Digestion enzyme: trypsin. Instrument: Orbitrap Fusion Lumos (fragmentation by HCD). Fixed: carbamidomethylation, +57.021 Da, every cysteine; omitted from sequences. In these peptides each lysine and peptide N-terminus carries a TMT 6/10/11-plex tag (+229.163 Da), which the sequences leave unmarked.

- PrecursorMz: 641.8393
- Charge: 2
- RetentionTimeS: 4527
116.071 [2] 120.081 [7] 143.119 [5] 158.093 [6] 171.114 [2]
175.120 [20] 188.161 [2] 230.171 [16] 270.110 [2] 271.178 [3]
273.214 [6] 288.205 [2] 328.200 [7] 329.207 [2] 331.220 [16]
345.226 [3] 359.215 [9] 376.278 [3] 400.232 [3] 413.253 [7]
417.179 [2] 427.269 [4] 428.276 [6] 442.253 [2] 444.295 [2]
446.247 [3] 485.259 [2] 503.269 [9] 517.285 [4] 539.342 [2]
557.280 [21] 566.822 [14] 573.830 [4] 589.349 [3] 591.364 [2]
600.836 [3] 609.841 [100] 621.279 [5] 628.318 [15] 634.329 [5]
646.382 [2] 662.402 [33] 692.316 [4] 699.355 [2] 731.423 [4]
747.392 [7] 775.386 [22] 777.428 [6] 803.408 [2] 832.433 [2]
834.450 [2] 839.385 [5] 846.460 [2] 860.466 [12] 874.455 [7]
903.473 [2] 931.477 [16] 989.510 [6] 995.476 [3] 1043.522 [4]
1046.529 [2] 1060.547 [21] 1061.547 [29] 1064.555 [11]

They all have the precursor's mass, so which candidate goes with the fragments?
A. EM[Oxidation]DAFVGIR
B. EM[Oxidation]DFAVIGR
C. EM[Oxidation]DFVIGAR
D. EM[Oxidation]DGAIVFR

Candidate A: EM[Oxidation]DAFVGIR. The matched b and y ions number 12 for A, 8 for B, 5 for C and 5 for D.

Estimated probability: 0.99
Labelled peaks: 120.081 [imm. F], 158.093 [y1-NH3], 175.120 [y1], 230.171 [cleaved tag], 271.178 [y2-NH3], 288.205 [y2], 328.200 [y3-NH3], 331.220 [a1], 345.226 [y3], 359.215 [b1], 427.269 [y4-NH3], 442.253 [b2-CH4SO], 444.295 [y4], 557.280 [b3-CH4SO], 591.364 [y5], 609.841 [precursor-CH4SO++], 621.279 [b3], 628.318 [b4-CH4SO], 662.402 [y6], 692.316 [b4], 775.386 [b5-CH4SO], 777.428 [y7], 839.385 [b5], 860.466 [y8-CH4SO], 874.455 [b6-CH4SO], 931.477 [b7-CH4SO], 995.476 [b7]